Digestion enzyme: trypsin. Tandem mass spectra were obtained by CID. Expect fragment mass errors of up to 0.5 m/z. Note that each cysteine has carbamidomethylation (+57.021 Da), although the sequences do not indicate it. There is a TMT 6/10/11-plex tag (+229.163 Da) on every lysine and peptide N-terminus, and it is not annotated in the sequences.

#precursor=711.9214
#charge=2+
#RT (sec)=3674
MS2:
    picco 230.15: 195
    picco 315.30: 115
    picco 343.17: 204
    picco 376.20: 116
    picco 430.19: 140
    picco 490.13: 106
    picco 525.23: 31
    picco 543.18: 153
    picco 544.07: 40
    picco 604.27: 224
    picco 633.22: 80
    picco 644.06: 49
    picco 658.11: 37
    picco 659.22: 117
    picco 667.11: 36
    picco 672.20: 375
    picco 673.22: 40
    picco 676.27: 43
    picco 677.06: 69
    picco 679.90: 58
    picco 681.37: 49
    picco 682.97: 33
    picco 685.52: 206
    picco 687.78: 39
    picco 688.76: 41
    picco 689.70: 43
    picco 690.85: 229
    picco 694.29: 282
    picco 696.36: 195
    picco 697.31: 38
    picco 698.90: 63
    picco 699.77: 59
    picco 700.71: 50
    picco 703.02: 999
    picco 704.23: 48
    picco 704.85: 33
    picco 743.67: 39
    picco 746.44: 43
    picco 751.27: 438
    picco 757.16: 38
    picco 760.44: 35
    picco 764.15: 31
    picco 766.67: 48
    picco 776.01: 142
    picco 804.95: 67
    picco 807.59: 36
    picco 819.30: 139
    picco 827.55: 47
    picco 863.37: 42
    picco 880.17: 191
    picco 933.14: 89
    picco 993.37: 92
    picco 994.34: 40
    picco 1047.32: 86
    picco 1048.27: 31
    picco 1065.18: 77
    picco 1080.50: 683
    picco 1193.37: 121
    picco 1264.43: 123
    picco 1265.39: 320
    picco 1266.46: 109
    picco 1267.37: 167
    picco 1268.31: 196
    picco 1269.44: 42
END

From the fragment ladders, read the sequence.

The precursor ion (m/z 711.9214, charge 2+) has a neutral mass of 1421.828 Da.

With water plus a proton (19.018) as the starting point, the y ladder from the C-terminus reads:
y1 376.20: +357.18 = K(+229.16)
y2 490.13: +113.93 = N
y3 604.27: +114.14 = N
y4 751.27: +147.00 = F
y6 993.37: +242.10 = possibly E + L/I, or N + Q
y7 1080.50: +87.13 = S
The whole peptide (MH+) lies 342.34 above the last y ion, matching L/I with the terminal +229.16

b fragments, read from the N-terminus, starting with one proton (1.007):
b1 343.17: +342.16 = L/I with the terminal +229.16
b2 430.19: +87.02 = S
b3 543.18: +112.99 = L/I
b4 672.20: +129.02 = E
b5 819.30: +147.10 = F
b7 1047.32: +228.02 = possibly D + L/I, or E + V, or M + P, or N + N
Delta mass, final b ion to full peptide (MH+ minus water): 357.50 = K(+229.16)

The match is the peptide ISLEFNNK. Its calculated mass is 1421.828 Da. The masses do not tell L from I, so that choice is not read from the ladders.

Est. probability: 0.99
Labelled peaks:
- 343.17: b(1)
- 376.20: y(1)
- 430.19: b(2)
- 490.13: y(2)
- 525.23: b(3)-H2O
- 543.18: b(3)
- 544.07: b(3) isotope
- 604.27: y(3)
- 672.20: b(4)
- 673.22: b(4) isotope
- 703.02: p-H2O^2+
- 751.27: y(4)
- 819.30: b(5)
- 863.37: y(5)-NH3
- 993.37: y(6)
- 994.34: y(6) isotope
- 1047.32: b(7)
- 1048.27: b(7) isotope
- 1080.50: y(7)